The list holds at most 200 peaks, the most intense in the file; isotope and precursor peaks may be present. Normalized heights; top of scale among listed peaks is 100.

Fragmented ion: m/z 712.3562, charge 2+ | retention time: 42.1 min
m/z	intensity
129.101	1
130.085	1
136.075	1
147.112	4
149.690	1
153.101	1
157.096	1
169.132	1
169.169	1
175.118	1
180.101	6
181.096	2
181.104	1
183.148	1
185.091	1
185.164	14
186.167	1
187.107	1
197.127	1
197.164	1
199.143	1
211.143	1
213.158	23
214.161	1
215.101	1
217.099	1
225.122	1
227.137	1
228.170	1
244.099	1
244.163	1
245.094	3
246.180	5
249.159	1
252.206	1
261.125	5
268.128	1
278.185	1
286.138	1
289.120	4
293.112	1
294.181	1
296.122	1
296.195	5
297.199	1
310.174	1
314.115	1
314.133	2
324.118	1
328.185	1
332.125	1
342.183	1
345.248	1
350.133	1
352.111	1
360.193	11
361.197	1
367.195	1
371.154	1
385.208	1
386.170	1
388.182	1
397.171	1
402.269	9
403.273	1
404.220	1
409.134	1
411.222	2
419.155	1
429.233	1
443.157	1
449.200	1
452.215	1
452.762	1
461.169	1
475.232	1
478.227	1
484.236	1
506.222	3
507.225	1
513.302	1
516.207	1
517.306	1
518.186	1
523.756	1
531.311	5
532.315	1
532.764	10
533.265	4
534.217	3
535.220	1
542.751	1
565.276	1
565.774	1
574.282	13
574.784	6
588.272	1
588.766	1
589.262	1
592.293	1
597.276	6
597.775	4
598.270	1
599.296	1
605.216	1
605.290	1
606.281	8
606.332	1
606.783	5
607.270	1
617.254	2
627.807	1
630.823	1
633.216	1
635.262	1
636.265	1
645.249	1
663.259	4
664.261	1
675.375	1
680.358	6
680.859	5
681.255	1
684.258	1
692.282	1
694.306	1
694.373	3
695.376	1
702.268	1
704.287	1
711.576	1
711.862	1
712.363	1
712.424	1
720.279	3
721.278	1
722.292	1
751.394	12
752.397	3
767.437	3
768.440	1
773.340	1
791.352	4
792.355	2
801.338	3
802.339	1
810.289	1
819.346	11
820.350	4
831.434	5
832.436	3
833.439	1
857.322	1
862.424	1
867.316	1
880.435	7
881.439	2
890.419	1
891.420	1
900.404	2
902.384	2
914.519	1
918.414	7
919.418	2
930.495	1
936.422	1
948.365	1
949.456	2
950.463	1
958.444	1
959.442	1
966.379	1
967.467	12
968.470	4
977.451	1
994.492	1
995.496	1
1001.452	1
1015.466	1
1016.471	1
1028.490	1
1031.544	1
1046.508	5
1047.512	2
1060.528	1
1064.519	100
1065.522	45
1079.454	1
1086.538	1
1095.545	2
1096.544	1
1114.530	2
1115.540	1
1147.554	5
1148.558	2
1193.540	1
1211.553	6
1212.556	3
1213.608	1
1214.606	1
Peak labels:
* 147.112 = y1 +K
* 246.180 = y2 +V
* 345.248 = y3 +V
* 402.269 = y4 +G
* 531.311 = y5 +E
* 694.373 = y6 +Y
* 751.394 = y7 +G
* 880.435 = y8 +E
* 967.467 = y9 +S
* 484.236 = y9++
* 1064.519 = y10 +P
* 532.764 = y10++
* 1211.553 = y11 +M(+15.99)
* 606.281 = y11++
* 213.158 = b2 +VL
* 360.193 = b3 +M(+15.99)
* 129.101 = y1-H2O
* 130.085 = y1-NH3
* 228.170 = y2-H2O
* 513.302 = y5-H2O
* 367.195 = y7-H2O++
* 862.424 = y8-H2O
* 949.456 = y9-H2O
* 475.232 = y9-H2O++
* 1046.508 = y10-H2O
* 523.756 = y10-H2O++
* 1147.554 = y11-CH4SO
* 1193.540 = y11-H2O
* 574.282 = y11-CH4SO++
* 597.276 = y11-H2O++
* 296.195 = b3-CH4SO
* 342.183 = b3-H2O
* 958.444 = b9-CH4SO
* 1015.466 = b10-CH4SO
* 1114.530 = b11-CH4SO
* 1213.608 = b12-CH4SO
* 185.164 = a2
* 680.358 = precursor-CH4SO++
* 157.096 = internal-GV
* 185.091 = internal-PS
* 199.143 = internal-VV
* 217.099 = internal-M(+15.99)P-CO
* 245.094 = internal-M(+15.99)P
* 261.125 = internal-LM(+15.99)
* 268.128 = internal-EGV-H2O
* 286.138 = internal-EGV
* 293.112 = internal-YE
* 296.122 = internal-PSE-H2O
* 314.115 = internal-M(+15.99)PS-H2O
* 314.133 = internal-PSE
* 332.125 = internal-M(+15.99)PS
* 350.133 = internal-EGY
* 371.154 = internal-PSEG
* 385.208 = internal-EGVV
* 449.200 = internal-YEGV
* 461.169 = internal-M(+15.99)PSE
* 534.217 = internal-PSEGY
* 663.259 = internal-PSEGYE
* 136.075 = imm Y
* 186.167 = a2 iso1
* 214.161 = b2 iso1
* 297.199 = b3-CH4SO iso1
* 361.197 = b3 iso1
* 403.273 = y4 iso1
* 532.315 = y5 iso1
* 533.265 = y10++ iso1
* 535.220 = internal-PSEGY iso1
* 574.784 = y11-CH4SO++ iso1
* 597.775 = y11-H2O++ iso1
* 606.783 = y11++ iso1
* 664.261 = internal-PSEGYE iso1
* 680.859 = precursor-CH4SO++ iso1
* 695.376 = y6 iso1
* 752.397 = y7 iso1
* 881.439 = y8 iso1
* 950.463 = y9-H2O iso1
* 959.442 = b9-CH4SO iso1
* 968.470 = y9 iso1
* 1016.471 = b10-CH4SO iso1
* 1047.512 = y10-H2O iso1
* 1065.522 = y10 iso1
* 1115.540 = b11-CH4SO iso1
* 1148.558 = y11-CH4SO iso1
* 1212.556 = y11 iso1
* 1214.606 = b12-CH4SO iso1
First choice: VLM(+15.99)PSEGYEGVVK
Certainty: very high
Competing matches: -
PTMs: oxidation on M3
Elemental formula: C63H102N14O21S
Explained intensity: 75%
Bond coverage: 11 of 12
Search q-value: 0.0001
Precursor neutral mass: 1422.698 Da
Residues the ladder does not order: V1-L2

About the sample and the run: Proteins were proteolysed with trypsin. Note that the data were acquired on Orbitrap Fusion Lumos with HCD fragmentation.